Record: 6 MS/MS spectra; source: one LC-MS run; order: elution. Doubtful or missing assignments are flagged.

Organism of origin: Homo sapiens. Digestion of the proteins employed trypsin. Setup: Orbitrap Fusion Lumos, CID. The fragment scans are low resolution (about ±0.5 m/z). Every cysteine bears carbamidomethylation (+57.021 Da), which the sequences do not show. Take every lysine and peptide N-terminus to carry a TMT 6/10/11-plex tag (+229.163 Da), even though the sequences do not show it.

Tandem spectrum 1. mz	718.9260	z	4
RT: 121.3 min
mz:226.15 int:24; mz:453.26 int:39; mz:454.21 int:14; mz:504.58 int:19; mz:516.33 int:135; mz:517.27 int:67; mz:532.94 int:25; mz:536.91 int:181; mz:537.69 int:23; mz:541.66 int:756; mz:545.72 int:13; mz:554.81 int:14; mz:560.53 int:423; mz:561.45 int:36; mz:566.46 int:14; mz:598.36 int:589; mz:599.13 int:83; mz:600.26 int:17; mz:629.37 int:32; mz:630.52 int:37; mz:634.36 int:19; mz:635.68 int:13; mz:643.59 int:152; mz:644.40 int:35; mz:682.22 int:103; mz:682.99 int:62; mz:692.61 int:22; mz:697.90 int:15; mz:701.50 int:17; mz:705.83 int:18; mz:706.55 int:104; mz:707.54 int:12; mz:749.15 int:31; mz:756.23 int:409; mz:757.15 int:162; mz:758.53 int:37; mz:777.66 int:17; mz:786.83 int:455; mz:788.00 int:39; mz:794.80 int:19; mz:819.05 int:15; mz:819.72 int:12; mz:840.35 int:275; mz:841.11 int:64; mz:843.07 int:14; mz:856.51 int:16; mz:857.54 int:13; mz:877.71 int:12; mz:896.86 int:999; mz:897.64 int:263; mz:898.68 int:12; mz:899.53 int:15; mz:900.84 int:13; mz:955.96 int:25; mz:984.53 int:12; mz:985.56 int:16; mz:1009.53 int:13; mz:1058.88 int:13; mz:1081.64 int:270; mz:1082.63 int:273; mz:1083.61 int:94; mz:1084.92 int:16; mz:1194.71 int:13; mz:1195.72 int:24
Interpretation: KALLQDSAPQPALPQVQIPFPR
Estimated probability: 90%
Also possible: none in contention
Mass error: +0.3 ppm
Backbone bonds with an ion: 6 of 21
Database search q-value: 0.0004
Precursor neutral mass: 2871.675 Da
Explained peaks:
mz:226.15 int:24 <none>; mz:453.26 int:39 <none>; mz:454.21 int:14 <none>; mz:504.58 int:19 <none>; mz:516.33 int:135 <y4>; mz:517.27 int:67 <none>; mz:532.94 int:25 <none>; mz:536.91 int:181 <none>; mz:537.69 int:23 <none>; mz:541.66 int:756 <y9(2+)>; mz:545.72 int:13 <none>; mz:554.81 int:14 <none>; mz:560.53 int:423 <none>; mz:561.45 int:36 <none>; mz:566.46 int:14 <none>; mz:598.36 int:589 <none>; mz:599.13 int:83 <none>; mz:600.26 int:17 <none>; mz:629.37 int:32 <y5>; mz:630.52 int:37 <a2>; mz:634.36 int:19 <none>; mz:635.68 int:13 <none>; mz:643.59 int:152 <b8(2+)>; mz:644.40 int:35 <none>; mz:682.22 int:103 <y12(2+)>; mz:682.99 int:62 <none>; mz:692.61 int:22 <none>; mz:697.90 int:15 <none>; mz:701.50 int:17 <none>; mz:705.83 int:18 <none>; mz:706.55 int:104 <none>; mz:707.54 int:12 <none>; mz:749.15 int:31 <none>; mz:756.23 int:409 <b10(2+)>; mz:757.15 int:162 <none>; mz:758.53 int:37 <none>; mz:777.66 int:17 <none>; mz:786.83 int:455 <none>; mz:788.00 int:39 <none>; mz:794.80 int:19 <none>; mz:819.05 int:15 <none>; mz:819.72 int:12 <none>; mz:840.35 int:275 <b12(2+)>; mz:841.11 int:64 <none>; mz:843.07 int:14 <none>; mz:856.51 int:16 <none>; mz:857.54 int:13 <none>; mz:877.71 int:12 <none>; mz:896.86 int:999 <b13(2+)>; mz:897.64 int:263 <none>; mz:898.68 int:12 <none>; mz:899.53 int:15 <none>; mz:900.84 int:13 <none>; mz:955.96 int:25 <none>; mz:984.53 int:12 <none>; mz:985.56 int:16 <none>; mz:1009.53 int:13 <none>; mz:1058.88 int:13 <none>; mz:1081.64 int:270 <y9>; mz:1082.63 int:273 <none>; mz:1083.61 int:94 <none>; mz:1084.92 int:16 <none>; mz:1194.71 int:13 <none>; mz:1195.72 int:24 <none>

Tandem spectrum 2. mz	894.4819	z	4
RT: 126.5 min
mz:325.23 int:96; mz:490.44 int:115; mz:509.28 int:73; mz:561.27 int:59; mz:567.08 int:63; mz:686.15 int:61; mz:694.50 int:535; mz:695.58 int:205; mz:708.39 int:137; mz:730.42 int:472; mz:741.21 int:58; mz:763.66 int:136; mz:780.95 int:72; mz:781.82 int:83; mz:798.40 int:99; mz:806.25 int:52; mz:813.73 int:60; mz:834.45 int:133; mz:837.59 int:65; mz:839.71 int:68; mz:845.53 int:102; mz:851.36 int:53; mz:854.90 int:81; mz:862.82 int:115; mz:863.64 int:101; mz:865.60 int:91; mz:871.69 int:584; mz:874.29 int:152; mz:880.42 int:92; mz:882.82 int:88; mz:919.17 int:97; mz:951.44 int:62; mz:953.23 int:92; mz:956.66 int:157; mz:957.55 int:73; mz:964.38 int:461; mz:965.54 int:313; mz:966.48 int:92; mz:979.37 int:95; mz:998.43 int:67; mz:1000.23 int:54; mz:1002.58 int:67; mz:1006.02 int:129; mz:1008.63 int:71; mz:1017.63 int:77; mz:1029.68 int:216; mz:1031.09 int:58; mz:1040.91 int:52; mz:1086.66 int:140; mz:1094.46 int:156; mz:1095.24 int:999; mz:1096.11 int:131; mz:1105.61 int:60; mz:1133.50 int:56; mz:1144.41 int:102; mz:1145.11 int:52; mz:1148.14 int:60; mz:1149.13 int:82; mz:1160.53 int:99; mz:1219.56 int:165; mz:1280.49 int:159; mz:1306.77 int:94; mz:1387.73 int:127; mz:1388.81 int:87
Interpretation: VEVEFMPVQVPNDEEKNDPVLFANK
Estimated probability: 90%
Also possible: none in contention
Mass error: -0.4 ppm
Backbone bonds with an ion: 9 of 24
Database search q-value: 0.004
Precursor neutral mass: 3573.898 Da
Explained peaks:
mz:325.23 int:96 <none>; mz:490.44 int:115 <y2>; mz:509.28 int:73 <y7(2+)>; mz:561.27 int:59 <y3>; mz:567.08 int:63 <y8(2+)>; mz:686.15 int:61 <none>; mz:694.50 int:535 <b10(2+)>; mz:695.58 int:205 <none>; mz:708.39 int:137 <y4>; mz:730.42 int:472 <y15(3+)>; mz:741.21 int:58 <none>; mz:763.66 int:136 <none>; mz:780.95 int:72 <none>; mz:781.82 int:83 <none>; mz:798.40 int:99 <none>; mz:806.25 int:52 <none>; mz:813.73 int:60 <none>; mz:834.45 int:133 <none>; mz:837.59 int:65 <none>; mz:839.71 int:68 <none>; mz:845.53 int:102 <none>; mz:851.36 int:53 <none>; mz:854.90 int:81 <none>; mz:862.82 int:115 <none>; mz:863.64 int:101 <none>; mz:865.60 int:91 <none>; mz:871.69 int:584 <none>; mz:874.29 int:152 <none>; mz:880.42 int:92 <none>; mz:882.82 int:88 <none>; mz:919.17 int:97 <none>; mz:951.44 int:62 <none>; mz:953.23 int:92 <none>; mz:956.66 int:157 <none>; mz:957.55 int:73 <none>; mz:964.38 int:461 <b6>; mz:965.54 int:313 <b6 13C>; mz:966.48 int:92 <none>; mz:979.37 int:95 <none>; mz:998.43 int:67 <none>; mz:1000.23 int:54 <none>; mz:1002.58 int:67 <none>; mz:1006.02 int:129 <none>; mz:1008.63 int:71 <none>; mz:1017.63 int:77 <y7>; mz:1029.68 int:216 <none>; mz:1031.09 int:58 <none>; mz:1040.91 int:52 <none>; mz:1086.66 int:140 <none>; mz:1094.46 int:156 <y15(2+)>; mz:1095.24 int:999 <none>; mz:1096.11 int:131 <none>; mz:1105.61 int:60 <none>; mz:1133.50 int:56 <none>; mz:1144.41 int:102 <y16(2+)>; mz:1145.11 int:52 <none>; mz:1148.14 int:60 <none>; mz:1149.13 int:82 <none>; mz:1160.53 int:99 <b8>; mz:1219.56 int:165 <none>; mz:1280.49 int:159 <none>; mz:1306.77 int:94 <none>; mz:1387.73 int:127 <b10>; mz:1388.81 int:87 <b10 13C>

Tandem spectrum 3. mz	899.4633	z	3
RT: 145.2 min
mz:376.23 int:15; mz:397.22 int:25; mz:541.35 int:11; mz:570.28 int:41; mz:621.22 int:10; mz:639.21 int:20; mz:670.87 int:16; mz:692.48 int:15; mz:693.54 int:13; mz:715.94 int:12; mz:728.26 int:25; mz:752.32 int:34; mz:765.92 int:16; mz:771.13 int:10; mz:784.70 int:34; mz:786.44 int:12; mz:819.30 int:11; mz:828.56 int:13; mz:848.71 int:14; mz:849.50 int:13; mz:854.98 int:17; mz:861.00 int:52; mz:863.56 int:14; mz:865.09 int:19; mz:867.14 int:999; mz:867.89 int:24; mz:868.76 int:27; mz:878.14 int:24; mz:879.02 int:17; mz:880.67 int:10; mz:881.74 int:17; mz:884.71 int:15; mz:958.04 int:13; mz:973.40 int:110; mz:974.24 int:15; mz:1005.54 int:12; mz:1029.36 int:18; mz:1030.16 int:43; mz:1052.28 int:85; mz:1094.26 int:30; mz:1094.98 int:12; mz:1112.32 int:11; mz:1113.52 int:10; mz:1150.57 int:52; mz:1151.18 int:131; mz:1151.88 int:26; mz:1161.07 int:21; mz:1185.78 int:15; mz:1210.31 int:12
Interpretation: not identified
Precursor neutral mass: 2695.368 Da

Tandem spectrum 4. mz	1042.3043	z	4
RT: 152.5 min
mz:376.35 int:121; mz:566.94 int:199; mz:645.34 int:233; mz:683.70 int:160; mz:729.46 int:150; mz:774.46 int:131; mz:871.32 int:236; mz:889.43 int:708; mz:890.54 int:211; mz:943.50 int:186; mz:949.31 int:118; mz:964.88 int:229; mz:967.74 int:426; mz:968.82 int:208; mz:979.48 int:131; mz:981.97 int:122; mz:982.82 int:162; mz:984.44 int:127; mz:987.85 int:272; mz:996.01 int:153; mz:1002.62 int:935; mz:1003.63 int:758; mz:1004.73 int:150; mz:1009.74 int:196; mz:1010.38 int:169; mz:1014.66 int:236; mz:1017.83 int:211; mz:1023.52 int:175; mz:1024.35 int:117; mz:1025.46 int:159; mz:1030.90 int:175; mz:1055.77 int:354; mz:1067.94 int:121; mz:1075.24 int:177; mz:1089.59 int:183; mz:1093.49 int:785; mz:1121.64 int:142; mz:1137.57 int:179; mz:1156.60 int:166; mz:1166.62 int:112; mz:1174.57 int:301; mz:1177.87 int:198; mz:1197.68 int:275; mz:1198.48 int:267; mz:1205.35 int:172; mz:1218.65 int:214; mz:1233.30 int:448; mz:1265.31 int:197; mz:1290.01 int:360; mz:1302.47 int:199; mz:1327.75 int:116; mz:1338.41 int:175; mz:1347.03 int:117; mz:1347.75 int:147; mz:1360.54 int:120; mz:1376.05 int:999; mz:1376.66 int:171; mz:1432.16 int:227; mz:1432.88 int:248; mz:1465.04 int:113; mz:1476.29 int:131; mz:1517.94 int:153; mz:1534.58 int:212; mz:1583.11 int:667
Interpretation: GSVTLSDLPGFLGDLASEEDSIEKDKEEAAISR
Estimated probability: 99%
Also possible: none in contention
Mass error: -0.1 ppm
Backbone bonds with an ion: 15 of 32
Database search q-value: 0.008
Precursor neutral mass: 4165.188 Da
Explained peaks:
mz:376.35 int:121 <none>; mz:566.94 int:199 <y8(2+)>; mz:645.34 int:233 <none>; mz:683.70 int:160 <none>; mz:729.46 int:150 <none>; mz:774.46 int:131 <b6>; mz:871.32 int:236 <none>; mz:889.43 int:708 <b7>; mz:890.54 int:211 <b7 13C>; mz:943.50 int:186 <none>; mz:949.31 int:118 <none>; mz:964.88 int:229 <none>; mz:967.74 int:426 <y13(2+)>; mz:968.82 int:208 <none>; mz:979.48 int:131 <none>; mz:981.97 int:122 <none>; mz:982.82 int:162 <none>; mz:984.44 int:127 <none>; mz:987.85 int:272 <none>; mz:996.01 int:153 <none>; mz:1002.62 int:935 <b8>; mz:1003.63 int:758 <b8 13C>; mz:1004.73 int:150 <none>; mz:1009.74 int:196 <none>; mz:1010.38 int:169 <none>; mz:1014.66 int:236 <none>; mz:1017.83 int:211 <none>; mz:1023.52 int:175 <y24(3+)>; mz:1024.35 int:117 <none>; mz:1025.46 int:159 <none>; mz:1030.90 int:175 <none>; mz:1055.77 int:354 <y25(3+)>; mz:1067.94 int:121 <none>; mz:1075.24 int:177 <none>; mz:1089.59 int:183 <y15(2+)>; mz:1093.49 int:785 <y26(3+)>; mz:1121.64 int:142 <none>; mz:1137.57 int:179 <none>; mz:1156.60 int:166 <b10>; mz:1166.62 int:112 <none>; mz:1174.57 int:301 <b27(3+)>; mz:1177.87 int:198 <none>; mz:1197.68 int:275 <y17(2+)>; mz:1198.48 int:267 <none>; mz:1205.35 int:172 <none>; mz:1218.65 int:214 <none>; mz:1233.30 int:448 <y18(2+)>; mz:1265.31 int:197 <none>; mz:1290.01 int:360 <y19(2+)>; mz:1302.47 int:199 <b31(3+)>; mz:1327.75 int:116 <none>; mz:1338.41 int:175 <none>; mz:1347.03 int:117 <none>; mz:1347.75 int:147 <none>; mz:1360.54 int:120 <none>; mz:1376.05 int:999 <y21(2+)>; mz:1376.66 int:171 <none>; mz:1432.16 int:227 <y22(2+)>; mz:1432.88 int:248 <none>; mz:1465.04 int:113 <none>; mz:1476.29 int:131 <none>; mz:1517.94 int:153 <b25(2+)>; mz:1534.58 int:212 <y24(2+)>; mz:1583.11 int:667 <y25(2+)>

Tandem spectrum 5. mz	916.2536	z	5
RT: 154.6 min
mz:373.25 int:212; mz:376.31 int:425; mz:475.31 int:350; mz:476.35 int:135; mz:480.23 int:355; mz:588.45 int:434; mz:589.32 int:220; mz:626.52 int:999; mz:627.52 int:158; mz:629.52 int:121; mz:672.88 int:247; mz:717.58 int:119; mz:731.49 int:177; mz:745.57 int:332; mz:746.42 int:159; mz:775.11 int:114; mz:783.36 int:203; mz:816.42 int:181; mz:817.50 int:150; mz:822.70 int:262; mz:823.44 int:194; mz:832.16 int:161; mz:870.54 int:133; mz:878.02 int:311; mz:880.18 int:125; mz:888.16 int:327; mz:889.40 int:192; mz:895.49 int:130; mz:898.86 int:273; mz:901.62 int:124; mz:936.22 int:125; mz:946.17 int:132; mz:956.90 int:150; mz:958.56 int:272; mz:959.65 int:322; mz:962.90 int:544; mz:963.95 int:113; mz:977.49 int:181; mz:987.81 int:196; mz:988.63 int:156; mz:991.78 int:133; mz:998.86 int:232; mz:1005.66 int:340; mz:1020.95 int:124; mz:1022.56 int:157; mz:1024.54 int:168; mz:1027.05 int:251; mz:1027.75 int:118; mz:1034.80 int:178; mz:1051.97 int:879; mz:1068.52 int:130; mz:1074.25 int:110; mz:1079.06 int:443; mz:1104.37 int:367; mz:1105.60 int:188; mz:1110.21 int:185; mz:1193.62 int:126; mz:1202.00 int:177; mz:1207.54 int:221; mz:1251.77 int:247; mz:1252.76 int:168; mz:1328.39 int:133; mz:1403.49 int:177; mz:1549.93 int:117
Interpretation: GPVYVACQFPISLLQACSGM[Oxidation]NDPDFGYSQGNPCILVK
Estimated probability: 90%
Also possible: none in contention
Mass error: +0.2 ppm
Backbone bonds with an ion: 11 of 36
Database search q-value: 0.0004
Precursor neutral mass: 4576.232 Da
Explained peaks:
mz:373.25 int:212 <none>; mz:376.31 int:425 <y1>; mz:475.31 int:350 <y2>; mz:476.35 int:135 <y2 13C>; mz:480.23 int:355 <none>; mz:588.45 int:434 <y3>; mz:589.32 int:220 <y3 13C>; mz:626.52 int:999 <b9(2+)>; mz:627.52 int:158 <none>; mz:629.52 int:121 <y9(2+)>; mz:672.88 int:247 <y10(2+)>; mz:717.58 int:119 <none>; mz:731.49 int:177 <none>; mz:745.57 int:332 <b5>; mz:746.42 int:159 <b5 13C>; mz:775.11 int:114 <none>; mz:783.36 int:203 <none>; mz:816.42 int:181 <b6>; mz:817.50 int:150 <none>; mz:822.70 int:262 <none>; mz:823.44 int:194 <none>; mz:832.16 int:161 <none>; mz:870.54 int:133 <none>; mz:878.02 int:311 <none>; mz:880.18 int:125 <none>; mz:888.16 int:327 <b14(2+)>; mz:889.40 int:192 <none>; mz:895.49 int:130 <none>; mz:898.86 int:273 <none>; mz:901.62 int:124 <none>; mz:936.22 int:125 <none>; mz:946.17 int:132 <none>; mz:956.90 int:150 <none>; mz:958.56 int:272 <y6 or b7-H2O>; mz:959.65 int:322 <none>; mz:962.90 int:544 <y15(2+)>; mz:963.95 int:113 <none>; mz:977.49 int:181 <none>; mz:987.81 int:196 <none>; mz:988.63 int:156 <none>; mz:991.78 int:133 <none>; mz:998.86 int:232 <none>; mz:1005.66 int:340 <none>; mz:1020.95 int:124 <none>; mz:1022.56 int:157 <none>; mz:1024.54 int:168 <none>; mz:1027.05 int:251 <none>; mz:1027.75 int:118 <none>; mz:1034.80 int:178 <none>; mz:1051.97 int:879 <none>; mz:1068.52 int:130 <none>; mz:1074.25 int:110 <none>; mz:1079.06 int:443 <none>; mz:1104.37 int:367 <b8>; mz:1105.60 int:188 <none>; mz:1110.21 int:185 <none>; mz:1193.62 int:126 <none>; mz:1202.00 int:177 <none>; mz:1207.54 int:221 <none>; mz:1251.77 int:247 <b9>; mz:1252.76 int:168 <b9 13C>; mz:1328.39 int:133 <none>; mz:1403.49 int:177 <none>; mz:1549.93 int:117 <y26-H2O(2+)>

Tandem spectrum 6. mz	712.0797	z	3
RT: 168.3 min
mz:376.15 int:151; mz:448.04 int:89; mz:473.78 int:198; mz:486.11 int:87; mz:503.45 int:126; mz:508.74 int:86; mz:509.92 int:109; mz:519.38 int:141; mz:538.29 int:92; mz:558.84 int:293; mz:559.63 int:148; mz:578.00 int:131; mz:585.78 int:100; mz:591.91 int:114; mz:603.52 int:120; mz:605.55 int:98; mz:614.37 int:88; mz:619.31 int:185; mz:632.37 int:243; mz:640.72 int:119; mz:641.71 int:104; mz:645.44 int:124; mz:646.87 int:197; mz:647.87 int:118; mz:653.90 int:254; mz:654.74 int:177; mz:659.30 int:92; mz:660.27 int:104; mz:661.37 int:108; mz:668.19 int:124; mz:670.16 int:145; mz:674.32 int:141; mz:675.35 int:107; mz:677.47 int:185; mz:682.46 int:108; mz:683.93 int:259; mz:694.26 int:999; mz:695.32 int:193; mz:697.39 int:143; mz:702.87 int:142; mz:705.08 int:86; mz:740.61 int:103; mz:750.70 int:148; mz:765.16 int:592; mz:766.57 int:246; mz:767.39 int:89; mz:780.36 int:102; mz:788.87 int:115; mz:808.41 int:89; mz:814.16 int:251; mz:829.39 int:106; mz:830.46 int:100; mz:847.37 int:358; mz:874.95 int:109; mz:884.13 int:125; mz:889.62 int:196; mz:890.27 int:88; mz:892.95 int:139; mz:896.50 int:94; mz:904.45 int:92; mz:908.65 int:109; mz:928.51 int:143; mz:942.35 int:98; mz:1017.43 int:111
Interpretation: unassigned
Precursor neutral mass: 2133.217 Da